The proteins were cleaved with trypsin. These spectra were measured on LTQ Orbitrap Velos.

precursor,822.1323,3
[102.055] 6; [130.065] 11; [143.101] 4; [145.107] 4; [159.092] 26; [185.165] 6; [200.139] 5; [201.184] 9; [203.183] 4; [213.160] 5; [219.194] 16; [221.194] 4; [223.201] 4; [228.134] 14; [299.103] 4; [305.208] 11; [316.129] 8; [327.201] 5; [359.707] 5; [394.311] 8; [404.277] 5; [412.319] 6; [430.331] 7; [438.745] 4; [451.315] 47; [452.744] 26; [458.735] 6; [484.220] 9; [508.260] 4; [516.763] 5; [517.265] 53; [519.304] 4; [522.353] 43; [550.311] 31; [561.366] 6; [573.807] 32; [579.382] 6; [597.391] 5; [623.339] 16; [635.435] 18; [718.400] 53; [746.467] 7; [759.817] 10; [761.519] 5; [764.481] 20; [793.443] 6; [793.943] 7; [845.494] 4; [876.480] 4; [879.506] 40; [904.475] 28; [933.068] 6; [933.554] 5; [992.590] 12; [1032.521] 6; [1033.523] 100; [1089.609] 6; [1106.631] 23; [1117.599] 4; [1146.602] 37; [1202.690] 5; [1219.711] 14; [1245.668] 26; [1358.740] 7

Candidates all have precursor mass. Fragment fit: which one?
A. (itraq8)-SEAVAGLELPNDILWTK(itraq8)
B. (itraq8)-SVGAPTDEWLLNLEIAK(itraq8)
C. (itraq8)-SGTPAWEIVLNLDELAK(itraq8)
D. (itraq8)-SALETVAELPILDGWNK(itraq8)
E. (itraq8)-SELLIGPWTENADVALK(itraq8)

Best fit: C
Per candidate, the matched b and y ions number 1 for A, 4 for B, 15 for C, 1 for D and 2 for E.

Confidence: 0.99
Marked peaks: 451.315 (y1+), 522.353 (y2+), 635.435 (y3+), 764.481 (y4+), 879.506 (y5+), 992.590 (y6+), 1106.631 (y7+), 1219.711 (y8+), 550.311 (b3+), 718.400 (b5+), 904.475 (b6+), 1033.523 (b7+), 1146.602 (b8+), 1245.668 (b9+), 1358.740 (b10+), 746.467 (y4-H2O+), 1089.609 (y7-NH3+), 1202.690 (y8-NH3+), 876.480 (a6+), 185.165 (internal IV-CO), 200.139 (internal LN-CO), 213.160 (internal IV), 228.134 (internal LN), 316.129 (internal WE), 327.201 (internal VLN), 484.220 (internal PAWE), 102.055 (imm(E)), 159.092 (imm(W))